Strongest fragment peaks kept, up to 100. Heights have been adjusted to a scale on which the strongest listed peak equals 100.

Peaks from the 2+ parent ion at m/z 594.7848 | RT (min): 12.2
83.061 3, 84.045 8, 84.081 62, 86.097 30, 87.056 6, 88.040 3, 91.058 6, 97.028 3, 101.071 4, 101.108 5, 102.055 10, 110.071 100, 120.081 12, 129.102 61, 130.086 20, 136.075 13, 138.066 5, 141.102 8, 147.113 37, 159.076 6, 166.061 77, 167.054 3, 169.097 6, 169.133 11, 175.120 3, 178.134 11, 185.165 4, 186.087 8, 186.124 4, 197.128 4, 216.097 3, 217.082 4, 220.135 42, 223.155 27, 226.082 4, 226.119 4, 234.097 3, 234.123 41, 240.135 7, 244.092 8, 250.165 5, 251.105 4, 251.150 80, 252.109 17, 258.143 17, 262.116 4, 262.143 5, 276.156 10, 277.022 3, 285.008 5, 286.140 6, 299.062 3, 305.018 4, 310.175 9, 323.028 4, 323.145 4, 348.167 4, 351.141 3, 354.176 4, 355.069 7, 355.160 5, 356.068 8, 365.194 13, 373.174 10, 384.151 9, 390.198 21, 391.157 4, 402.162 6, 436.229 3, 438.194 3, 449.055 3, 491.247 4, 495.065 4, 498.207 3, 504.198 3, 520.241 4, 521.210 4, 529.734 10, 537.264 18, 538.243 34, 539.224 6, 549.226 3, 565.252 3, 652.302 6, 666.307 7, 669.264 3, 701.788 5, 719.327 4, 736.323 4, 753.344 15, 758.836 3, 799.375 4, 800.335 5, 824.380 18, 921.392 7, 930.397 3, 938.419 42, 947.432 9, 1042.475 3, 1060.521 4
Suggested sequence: IHNASEFNEK (99%)
Molecular formula: C51H77N15O18
Calculated monoisotopic mass: 1187.5571 Da
Organism: Plasmodium falciparum
Measured neutral mass: 1187.555 Da
Peak annotations: 147.113 (y1), 276.156 (y2), 390.198 (y3), 537.264 (y4), 666.307 (y5), 753.344 (y6), 824.380 (y7), 938.419 (y8), 538.243 (y9++), 251.150 (b2), 365.194 (b3), 436.229 (b4), 652.302 (b6), 799.375 (b7), 129.102 (y1-H2O), 130.086 (y1-NH3), 258.143 (y2-H2O), 373.174 (y3-NH3), 520.241 (y4-NH3), 736.323 (y6-NH3), 921.392 (y8-NH3), 529.734 (y9-NH3++), 348.167 (b3-NH3), 223.155 (a2), 159.076 (internal-AS), 186.087 (internal-NA), 216.097 (internal-NE-CO), 217.082 (internal-SE), 226.082 (internal-NE-H2O), 234.123 (internal-FN-CO), 244.092 (internal-NE), 252.109 (internal-HN), 262.116 (internal-FN), 323.145 (internal-HNA), 402.162 (internal-NASE), 84.045 (E-H2O immonium), 84.081 (K-NH3 immonium), 86.097 (L/I immonium), 87.056 (N immonium), 101.108 (K immonium), 102.055 (E immonium), 110.071 (H immonium), 120.081 (F immonium)

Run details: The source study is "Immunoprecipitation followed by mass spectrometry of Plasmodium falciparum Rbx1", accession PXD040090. organism=Plasmodium falciparum 3D7. Conditions of this sample: treatment: Myc-Trap immunoprecipitation; extract: anti-Myc immunoprecipitate eluate. Protein cleavage by trypsin. Run on Q Exactive HF, fragmented with HCD.